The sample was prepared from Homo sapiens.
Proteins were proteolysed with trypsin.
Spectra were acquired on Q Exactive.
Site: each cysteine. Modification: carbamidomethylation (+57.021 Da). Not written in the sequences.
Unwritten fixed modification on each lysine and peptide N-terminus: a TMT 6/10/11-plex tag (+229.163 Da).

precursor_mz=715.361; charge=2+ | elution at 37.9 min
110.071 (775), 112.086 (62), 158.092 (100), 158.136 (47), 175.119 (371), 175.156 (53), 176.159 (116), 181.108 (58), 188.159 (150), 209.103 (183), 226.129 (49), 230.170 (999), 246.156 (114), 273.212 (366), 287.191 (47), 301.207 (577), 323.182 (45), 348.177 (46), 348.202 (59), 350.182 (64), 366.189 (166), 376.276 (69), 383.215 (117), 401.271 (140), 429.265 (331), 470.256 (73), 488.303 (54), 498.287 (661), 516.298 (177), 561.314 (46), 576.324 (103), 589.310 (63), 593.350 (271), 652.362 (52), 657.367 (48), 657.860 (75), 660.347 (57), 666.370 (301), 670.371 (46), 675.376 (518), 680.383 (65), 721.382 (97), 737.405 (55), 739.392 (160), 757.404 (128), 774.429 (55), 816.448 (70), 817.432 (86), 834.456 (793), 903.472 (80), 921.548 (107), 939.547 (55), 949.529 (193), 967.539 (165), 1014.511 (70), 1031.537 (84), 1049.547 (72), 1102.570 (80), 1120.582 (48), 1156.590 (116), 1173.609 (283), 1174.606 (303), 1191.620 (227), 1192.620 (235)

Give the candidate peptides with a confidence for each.
AQS[+79.9663]PGSPLHAR, near certain, 99%

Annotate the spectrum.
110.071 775 Imm-H
112.086 62 Imm-R-NH3
158.092 100 y1-NH3+
158.136 47 unknown
175.119 371 y1+
175.156 53 unknown
176.159 116 unknown
181.108 58 int HA-CO
188.159 150 unknown
209.103 183 int HA
226.129 49 unknown
230.170 999 whole tag
246.156 114 y2+
273.212 366 a1+
287.191 47 unknown
301.207 577 b1+
323.182 45 unknown
348.177 46 unknown
348.202 59 int PLH
350.182 64 unknown
366.189 166 y3-NH3+
376.276 69 unknown
383.215 117 y3+
401.271 140 a2+
429.265 331 b2+
470.256 73 unknown
488.303 54 unknown
498.287 661 b3-H3PO4+
516.298 177 unknown
561.314 46 unknown
576.324 103 y5-NH3+
589.310 63 int PGSPLH
593.350 271 y5+
652.362 52 b5-H3PO4+
657.367 48 unknown
657.860 75 unknown
660.347 57 unknown
666.370 301 precursor-H3PO4++
670.371 46 unknown
675.376 518 unknown
680.383 65 y6+
721.382 97 unknown
737.405 55 y7+
739.392 160 b6-H3PO4+
757.404 128 unknown
774.429 55 unknown
816.448 70 y8-H2O+
817.432 86 y8-NH3+
834.456 793 y8+
903.472 80 y9-H3PO4+
921.548 107 unknown
939.547 55 unknown
949.529 193 b8-H3PO4+
967.539 165 unknown
1014.511 70 unknown
1031.537 84 y10-H3PO4+
1049.547 72 unknown
1102.570 80 unknown
1120.582 48 unknown
1156.590 116 unknown
1173.609 283 unknown
1174.606 303 unknown
1191.620 227 unknown
1192.620 235 unknown

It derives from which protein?
Protein Shroom2 (SHROOM2, Q13796), residues 1034 to 1044.

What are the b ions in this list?
b1 and b2.